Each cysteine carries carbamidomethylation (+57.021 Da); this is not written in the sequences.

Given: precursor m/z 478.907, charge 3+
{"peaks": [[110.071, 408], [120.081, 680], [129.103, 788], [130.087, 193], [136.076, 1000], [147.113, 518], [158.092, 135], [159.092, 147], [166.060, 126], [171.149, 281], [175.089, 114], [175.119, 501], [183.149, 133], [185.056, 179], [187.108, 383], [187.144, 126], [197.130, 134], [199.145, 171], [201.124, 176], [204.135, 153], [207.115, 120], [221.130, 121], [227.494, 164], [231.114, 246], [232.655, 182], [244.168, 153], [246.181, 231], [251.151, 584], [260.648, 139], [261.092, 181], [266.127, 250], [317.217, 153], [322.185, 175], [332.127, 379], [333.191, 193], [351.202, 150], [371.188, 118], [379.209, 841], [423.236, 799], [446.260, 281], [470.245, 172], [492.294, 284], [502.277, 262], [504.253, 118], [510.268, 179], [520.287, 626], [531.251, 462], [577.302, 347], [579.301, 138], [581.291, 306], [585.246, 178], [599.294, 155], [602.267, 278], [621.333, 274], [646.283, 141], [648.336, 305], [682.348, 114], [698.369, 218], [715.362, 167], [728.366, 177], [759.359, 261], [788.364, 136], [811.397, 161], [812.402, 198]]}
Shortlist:
- VKDVN[-17.0265]DNFPTFR (long shot)
- VKDVNDN[-17.0265]FPTFR (long shot)
The site of the modification is ambiguous.
Peak labels, assuming the first: 120.081 (F immonium), 158.092 (y(1)-NH3), 175.119 (y(1)), 260.648 (y(4)²⁺), 322.185 (y(2)), 423.236 (y(3)), 502.277 (y(4)-H2O), 520.287 (y(4))

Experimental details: This sample is of Bos taurus origin. Conditions of this sample: strain: Holstein; material: rumen epithelium. Proteolytic enzyme: trypsin. Peptides were fragmented with HCD and the spectra were recorded on Q Exactive HF.